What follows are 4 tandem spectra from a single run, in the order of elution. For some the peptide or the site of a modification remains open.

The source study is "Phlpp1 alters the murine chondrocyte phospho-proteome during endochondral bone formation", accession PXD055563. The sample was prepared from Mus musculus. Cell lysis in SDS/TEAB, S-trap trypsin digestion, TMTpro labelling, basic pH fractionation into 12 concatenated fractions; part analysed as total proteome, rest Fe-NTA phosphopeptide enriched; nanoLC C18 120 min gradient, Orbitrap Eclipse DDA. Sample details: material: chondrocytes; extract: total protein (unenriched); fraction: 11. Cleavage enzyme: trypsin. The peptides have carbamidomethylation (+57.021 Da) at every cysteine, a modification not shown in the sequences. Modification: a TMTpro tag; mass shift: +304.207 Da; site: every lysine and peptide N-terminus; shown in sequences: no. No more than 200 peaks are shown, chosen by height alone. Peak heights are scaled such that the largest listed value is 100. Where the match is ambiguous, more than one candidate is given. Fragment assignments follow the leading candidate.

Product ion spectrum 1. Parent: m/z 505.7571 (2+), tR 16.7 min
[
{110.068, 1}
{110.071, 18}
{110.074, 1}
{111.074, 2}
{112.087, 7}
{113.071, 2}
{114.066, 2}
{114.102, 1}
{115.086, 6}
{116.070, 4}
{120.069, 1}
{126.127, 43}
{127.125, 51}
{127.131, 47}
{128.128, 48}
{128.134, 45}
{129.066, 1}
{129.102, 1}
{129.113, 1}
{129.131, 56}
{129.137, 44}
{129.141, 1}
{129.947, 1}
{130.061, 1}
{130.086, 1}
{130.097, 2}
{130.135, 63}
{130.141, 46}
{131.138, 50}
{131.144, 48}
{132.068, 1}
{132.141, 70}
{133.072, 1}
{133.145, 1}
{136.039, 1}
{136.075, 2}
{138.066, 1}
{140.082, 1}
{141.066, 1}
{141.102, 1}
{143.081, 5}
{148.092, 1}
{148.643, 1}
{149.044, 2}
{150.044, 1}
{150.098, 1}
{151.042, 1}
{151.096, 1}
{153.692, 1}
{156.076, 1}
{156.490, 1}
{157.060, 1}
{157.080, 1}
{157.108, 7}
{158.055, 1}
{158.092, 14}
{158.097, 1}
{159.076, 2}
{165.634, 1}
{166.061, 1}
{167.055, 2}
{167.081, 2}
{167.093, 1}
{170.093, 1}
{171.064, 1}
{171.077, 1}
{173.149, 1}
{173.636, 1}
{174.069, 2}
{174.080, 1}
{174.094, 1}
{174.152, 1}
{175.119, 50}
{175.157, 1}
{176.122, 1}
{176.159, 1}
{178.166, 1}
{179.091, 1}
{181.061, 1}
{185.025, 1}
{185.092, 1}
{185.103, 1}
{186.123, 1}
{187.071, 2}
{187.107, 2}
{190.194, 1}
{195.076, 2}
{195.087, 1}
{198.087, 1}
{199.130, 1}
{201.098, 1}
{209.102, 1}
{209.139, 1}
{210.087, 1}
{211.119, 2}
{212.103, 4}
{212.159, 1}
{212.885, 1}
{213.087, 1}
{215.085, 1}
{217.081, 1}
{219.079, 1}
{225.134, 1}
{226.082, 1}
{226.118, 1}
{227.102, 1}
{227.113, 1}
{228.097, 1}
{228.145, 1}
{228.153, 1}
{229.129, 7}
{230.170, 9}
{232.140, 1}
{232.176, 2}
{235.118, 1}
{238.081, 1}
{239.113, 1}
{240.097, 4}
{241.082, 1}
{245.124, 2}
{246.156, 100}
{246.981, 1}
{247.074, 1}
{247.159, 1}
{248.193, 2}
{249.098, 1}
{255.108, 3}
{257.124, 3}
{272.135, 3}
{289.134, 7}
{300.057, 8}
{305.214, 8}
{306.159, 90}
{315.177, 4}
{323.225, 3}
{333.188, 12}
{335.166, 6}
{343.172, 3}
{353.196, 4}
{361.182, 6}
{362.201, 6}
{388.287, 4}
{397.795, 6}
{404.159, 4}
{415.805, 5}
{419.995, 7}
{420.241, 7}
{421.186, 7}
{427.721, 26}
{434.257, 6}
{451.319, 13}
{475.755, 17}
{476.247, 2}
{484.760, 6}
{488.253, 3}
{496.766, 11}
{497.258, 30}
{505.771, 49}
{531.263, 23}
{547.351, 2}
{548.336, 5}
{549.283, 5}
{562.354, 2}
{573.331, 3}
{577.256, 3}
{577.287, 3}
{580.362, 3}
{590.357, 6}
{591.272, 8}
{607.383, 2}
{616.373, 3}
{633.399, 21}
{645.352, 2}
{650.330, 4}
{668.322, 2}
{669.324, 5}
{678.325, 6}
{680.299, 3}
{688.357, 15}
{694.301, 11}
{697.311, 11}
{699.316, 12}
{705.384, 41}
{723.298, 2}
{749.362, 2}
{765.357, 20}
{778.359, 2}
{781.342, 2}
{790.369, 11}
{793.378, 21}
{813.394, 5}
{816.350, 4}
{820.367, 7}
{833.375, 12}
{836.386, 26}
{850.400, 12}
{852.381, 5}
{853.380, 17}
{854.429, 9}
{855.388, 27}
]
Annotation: no assignments
Rank 1: not identified
Precursor neutral mass: 1009.500 Da

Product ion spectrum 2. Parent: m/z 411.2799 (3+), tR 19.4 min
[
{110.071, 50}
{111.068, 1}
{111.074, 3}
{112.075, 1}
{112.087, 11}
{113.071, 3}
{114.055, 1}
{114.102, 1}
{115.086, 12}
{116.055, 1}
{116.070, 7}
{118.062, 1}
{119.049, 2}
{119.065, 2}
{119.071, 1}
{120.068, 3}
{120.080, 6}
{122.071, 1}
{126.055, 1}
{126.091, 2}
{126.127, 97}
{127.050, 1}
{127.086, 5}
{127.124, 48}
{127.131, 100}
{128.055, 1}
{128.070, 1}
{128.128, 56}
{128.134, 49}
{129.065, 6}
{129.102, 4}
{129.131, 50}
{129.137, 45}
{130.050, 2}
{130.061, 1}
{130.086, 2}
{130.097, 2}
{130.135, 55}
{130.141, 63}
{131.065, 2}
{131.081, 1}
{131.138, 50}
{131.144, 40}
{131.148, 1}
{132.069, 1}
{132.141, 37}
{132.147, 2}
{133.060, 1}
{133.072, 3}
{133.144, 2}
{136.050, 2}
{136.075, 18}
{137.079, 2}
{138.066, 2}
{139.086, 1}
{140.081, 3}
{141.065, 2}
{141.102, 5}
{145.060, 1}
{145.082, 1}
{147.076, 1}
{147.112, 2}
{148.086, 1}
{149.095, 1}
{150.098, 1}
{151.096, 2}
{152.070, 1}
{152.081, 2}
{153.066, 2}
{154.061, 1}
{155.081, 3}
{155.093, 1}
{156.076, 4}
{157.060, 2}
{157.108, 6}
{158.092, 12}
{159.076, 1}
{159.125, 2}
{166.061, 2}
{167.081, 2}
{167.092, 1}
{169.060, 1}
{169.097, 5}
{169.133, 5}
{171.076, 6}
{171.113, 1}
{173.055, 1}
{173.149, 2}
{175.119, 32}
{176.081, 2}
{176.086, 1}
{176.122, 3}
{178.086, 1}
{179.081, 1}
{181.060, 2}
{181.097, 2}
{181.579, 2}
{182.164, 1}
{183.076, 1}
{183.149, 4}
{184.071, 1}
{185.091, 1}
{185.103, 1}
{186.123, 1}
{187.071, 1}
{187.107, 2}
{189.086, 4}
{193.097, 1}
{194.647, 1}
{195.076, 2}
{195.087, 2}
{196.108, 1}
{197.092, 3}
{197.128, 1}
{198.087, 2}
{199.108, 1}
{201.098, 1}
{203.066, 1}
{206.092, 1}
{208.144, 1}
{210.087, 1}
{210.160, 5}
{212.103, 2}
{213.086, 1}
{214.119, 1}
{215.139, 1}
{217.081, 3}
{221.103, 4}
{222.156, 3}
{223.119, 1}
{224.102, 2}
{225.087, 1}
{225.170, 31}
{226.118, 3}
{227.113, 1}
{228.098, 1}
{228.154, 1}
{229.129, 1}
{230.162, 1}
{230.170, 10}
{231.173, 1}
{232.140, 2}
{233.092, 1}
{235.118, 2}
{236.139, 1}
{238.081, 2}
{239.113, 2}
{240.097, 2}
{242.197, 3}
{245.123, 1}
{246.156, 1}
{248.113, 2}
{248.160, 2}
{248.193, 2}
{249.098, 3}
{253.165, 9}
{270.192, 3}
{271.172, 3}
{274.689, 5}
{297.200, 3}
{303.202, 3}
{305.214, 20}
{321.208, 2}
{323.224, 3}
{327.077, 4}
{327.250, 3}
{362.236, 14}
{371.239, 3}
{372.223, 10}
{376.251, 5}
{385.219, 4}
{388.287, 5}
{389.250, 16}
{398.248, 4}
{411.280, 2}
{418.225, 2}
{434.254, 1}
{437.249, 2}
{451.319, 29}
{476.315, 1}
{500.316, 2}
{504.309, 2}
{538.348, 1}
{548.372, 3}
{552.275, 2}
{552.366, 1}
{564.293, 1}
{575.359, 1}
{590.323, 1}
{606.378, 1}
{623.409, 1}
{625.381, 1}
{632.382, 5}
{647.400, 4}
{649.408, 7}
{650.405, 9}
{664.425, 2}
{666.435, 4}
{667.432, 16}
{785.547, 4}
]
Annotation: no assignments
Rank 1: unidentified
Precursor neutral mass: 1230.818 Da

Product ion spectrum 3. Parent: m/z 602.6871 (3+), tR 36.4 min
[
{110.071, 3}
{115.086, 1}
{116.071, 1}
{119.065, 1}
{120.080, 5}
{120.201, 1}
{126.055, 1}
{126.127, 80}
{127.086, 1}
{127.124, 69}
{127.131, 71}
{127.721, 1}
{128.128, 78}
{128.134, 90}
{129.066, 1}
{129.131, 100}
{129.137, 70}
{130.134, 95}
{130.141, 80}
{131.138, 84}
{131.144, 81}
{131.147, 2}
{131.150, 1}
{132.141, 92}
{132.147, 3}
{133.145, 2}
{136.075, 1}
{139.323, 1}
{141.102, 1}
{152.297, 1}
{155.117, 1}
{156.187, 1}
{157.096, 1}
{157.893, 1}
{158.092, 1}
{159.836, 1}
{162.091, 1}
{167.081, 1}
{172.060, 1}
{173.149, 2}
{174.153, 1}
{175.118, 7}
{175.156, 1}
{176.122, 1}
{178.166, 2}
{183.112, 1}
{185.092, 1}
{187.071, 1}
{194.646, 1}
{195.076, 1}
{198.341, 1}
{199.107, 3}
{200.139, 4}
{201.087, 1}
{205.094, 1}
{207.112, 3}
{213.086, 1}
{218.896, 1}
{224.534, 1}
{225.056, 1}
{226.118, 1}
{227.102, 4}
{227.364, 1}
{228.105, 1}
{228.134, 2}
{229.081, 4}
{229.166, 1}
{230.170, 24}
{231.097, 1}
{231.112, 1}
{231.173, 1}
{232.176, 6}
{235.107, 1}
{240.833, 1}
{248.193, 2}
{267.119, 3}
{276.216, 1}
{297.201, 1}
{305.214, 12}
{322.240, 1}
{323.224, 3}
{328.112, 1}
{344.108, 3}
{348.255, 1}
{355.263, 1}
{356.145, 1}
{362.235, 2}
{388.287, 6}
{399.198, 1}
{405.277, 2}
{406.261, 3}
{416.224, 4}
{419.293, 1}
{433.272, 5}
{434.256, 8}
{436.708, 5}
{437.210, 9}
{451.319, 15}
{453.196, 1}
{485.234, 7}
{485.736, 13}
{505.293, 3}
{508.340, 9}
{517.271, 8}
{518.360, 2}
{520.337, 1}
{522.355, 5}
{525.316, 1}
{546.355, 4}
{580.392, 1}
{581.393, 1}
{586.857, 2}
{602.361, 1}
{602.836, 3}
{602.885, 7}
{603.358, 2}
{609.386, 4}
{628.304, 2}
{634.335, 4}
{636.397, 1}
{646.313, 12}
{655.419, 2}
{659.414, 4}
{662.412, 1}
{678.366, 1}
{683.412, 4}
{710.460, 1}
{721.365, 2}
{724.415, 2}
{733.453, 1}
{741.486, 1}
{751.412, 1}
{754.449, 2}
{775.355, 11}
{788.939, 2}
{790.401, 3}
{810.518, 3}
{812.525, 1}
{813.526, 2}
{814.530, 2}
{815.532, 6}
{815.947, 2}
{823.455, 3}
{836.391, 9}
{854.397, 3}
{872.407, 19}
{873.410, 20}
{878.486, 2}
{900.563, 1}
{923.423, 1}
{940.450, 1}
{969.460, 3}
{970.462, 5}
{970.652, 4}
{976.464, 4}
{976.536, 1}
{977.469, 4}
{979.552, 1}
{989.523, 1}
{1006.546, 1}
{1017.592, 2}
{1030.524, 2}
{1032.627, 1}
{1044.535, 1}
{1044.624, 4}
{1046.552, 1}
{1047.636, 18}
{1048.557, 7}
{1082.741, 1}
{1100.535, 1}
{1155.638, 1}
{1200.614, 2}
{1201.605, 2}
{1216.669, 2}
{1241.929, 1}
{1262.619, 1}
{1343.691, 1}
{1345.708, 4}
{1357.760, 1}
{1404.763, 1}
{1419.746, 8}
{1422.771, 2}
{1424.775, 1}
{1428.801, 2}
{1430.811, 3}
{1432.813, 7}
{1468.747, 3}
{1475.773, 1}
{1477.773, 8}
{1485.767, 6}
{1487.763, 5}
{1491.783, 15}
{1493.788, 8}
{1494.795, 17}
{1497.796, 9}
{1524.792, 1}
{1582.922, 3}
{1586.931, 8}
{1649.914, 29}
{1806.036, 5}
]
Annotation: {"451.319": "y1", "970.652": "y3", "586.857": "y5 2+", "434.256": "b1", "505.293": "b2", "634.335": "b3", "721.365": "b4", "836.391": "b5", "923.423": "b6", "678.366": "b7 2+", "406.261": "a1", "1806.036": "prec", "305.214": "whole tag", "126.127": "tag reporter", "127.124": "tag reporter", "127.131": "tag reporter", "128.128": "tag reporter", "128.134": "tag reporter", "129.131": "tag reporter", "129.137": "tag reporter", "130.134": "tag reporter", "130.141": "tag reporter", "131.138": "tag reporter", "131.144": "tag reporter", "131.147": "tag reporter", "131.150": "tag reporter", "132.141": "tag reporter", "132.147": "tag reporter", "133.145": "tag reporter"}
Rank 1: EAESDSKK, probability 75%
Precursor neutral mass: 1805.039 Da

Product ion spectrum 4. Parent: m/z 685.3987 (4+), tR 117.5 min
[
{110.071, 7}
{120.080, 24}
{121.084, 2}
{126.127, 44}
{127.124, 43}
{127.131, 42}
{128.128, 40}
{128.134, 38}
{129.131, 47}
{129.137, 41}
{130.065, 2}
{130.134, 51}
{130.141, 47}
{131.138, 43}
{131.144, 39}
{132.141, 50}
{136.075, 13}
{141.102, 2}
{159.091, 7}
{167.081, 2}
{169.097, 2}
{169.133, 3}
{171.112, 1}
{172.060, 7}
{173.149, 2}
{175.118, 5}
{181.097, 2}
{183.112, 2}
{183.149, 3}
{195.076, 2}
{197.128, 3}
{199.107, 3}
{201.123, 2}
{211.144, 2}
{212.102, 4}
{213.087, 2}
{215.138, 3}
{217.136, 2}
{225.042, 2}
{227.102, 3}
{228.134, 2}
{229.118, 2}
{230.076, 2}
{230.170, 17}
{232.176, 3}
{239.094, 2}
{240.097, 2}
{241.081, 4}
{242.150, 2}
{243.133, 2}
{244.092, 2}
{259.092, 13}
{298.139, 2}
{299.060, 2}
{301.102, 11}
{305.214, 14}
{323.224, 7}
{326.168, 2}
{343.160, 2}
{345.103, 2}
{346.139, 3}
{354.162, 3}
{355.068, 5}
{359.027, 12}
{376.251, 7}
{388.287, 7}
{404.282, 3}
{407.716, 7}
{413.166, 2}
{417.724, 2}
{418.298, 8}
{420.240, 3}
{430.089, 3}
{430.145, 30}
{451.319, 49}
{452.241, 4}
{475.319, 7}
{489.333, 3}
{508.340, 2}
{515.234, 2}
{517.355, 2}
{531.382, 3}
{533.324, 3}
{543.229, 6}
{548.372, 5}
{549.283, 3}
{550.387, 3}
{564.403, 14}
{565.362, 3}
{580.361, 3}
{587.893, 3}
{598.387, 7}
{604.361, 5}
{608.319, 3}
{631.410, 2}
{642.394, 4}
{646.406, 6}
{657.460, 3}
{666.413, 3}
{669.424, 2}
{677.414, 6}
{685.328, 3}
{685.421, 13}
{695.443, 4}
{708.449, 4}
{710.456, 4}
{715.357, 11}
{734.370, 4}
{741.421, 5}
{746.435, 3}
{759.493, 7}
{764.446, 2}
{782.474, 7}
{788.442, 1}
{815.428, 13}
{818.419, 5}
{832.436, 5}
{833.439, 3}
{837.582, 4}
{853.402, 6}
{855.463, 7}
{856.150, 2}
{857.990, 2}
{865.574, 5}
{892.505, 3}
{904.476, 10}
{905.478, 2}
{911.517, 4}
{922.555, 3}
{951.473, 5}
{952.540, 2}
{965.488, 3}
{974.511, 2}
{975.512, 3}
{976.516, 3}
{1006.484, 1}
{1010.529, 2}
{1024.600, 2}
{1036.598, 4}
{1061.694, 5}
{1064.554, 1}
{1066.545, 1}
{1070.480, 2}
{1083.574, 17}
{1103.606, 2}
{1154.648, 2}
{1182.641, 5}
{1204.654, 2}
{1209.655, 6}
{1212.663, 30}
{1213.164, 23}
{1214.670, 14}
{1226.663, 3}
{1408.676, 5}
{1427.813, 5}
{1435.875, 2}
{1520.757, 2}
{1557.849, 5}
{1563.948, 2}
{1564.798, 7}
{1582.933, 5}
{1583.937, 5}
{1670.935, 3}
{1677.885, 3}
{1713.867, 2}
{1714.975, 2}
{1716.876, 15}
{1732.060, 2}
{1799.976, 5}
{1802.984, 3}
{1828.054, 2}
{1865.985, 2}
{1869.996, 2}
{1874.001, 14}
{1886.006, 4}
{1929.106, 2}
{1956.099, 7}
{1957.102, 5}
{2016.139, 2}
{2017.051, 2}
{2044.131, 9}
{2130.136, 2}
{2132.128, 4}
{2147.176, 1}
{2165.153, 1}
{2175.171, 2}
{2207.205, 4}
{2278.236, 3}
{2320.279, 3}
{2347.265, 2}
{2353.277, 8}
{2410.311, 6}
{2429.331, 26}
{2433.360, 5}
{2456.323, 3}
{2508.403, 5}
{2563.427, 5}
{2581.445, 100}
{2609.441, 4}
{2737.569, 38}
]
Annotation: no assignments
Rank 1: unidentified
Precursor neutral mass: 2737.566 Da